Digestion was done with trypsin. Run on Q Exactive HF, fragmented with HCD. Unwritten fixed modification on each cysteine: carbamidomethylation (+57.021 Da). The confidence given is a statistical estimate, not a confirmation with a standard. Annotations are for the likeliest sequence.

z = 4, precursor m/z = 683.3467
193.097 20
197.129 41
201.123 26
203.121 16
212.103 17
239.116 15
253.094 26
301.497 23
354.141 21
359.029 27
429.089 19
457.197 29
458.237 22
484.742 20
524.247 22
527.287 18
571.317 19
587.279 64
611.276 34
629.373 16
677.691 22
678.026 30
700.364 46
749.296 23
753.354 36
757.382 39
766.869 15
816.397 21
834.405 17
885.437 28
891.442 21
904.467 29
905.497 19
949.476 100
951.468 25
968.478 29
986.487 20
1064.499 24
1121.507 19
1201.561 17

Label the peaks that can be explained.
524.247,y4
611.276,y5
753.354,y7
949.476,y9
1064.499,y10
1201.561,y11
766.869,y14^2+
816.397,y15^2+
458.237,b4
587.279,b5
700.364,b6
757.382,b7
885.437,b8
986.487,b9
891.442,b16^2+
834.405,y8-18
968.478,b9-18
484.742,b9-18^2+
197.129,internal-PV
201.123,internal-VT
239.116,internal-TH
253.094,internal-HD
354.141,internal-THD

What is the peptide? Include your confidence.
#1 RSVDELGQTIVMVTHDPVAASYADR, firm, 99%

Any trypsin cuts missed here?
1 left uncut: after R1.

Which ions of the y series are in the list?
y4, y5, y7, y9, y10, y11, y14 and y15.